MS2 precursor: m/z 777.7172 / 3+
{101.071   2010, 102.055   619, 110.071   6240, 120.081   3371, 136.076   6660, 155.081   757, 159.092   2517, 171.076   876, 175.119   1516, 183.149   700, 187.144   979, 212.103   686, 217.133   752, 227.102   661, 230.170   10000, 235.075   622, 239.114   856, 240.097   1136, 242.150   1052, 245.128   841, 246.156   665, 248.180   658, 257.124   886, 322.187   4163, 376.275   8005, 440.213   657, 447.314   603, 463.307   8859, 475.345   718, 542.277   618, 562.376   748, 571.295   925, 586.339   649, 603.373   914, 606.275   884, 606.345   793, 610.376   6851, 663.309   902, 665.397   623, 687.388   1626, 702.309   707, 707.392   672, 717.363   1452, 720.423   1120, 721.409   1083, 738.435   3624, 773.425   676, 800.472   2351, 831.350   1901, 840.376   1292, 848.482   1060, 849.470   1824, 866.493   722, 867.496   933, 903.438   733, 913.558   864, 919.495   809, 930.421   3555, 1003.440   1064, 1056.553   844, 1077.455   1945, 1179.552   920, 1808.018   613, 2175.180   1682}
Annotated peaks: 230.170 [tag ion] | 463.307 [y2] | 376.275 [y1] | 610.376 [y3] | 738.435 [y4] | 930.421 [b9] | 120.081 [Imm-F] | 101.071 [Imm-Q] | 1077.455 [b10] | 831.350 [b8] | 849.470 [y5-NH3] | 720.423 [y4-H2O] | 721.409 [y4-NH3] | 848.482 [y5-H2O] | 245.128 [b2] | 217.133 [a2] | 866.493 [y5] | 702.309 [b7] | 440.213 [internal-PLGGD] | 102.055 [Imm-E]
Assignment: FPLGGDDEVM[Oxidation]SSTLQQFSK[TMT6plex]
ID confidence: 99%
Modified residues: oxidation on M10 and a TMT 6/10/11-plex tag on K19
Calculated monoisotopic mass: 2330.1303 Da
Mass error: -0.2 ppm
Matched intensity: 51%
Cleavages seen: 10 of 18
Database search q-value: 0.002
Organism: Homo sapiens
Observed mass: 2330.130 Da
Residues whose order the peaks leave open: F1-P2, L3-D7, S11-L14

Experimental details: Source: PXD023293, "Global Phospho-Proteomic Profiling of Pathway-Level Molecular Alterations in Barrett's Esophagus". Biological source: Homo sapiens. Conditions of this sample: material: esophageal biopsy; multiplexed: Barrett's esophagus, paired adjacent normal and non-Barrett's control biopsies. enzyme=trypsin. Which instrument? Q Exactive HF-X. These are deconvoluted peaks, so an ion of higher charge, the precursor included, can appear at its 1+ m/z.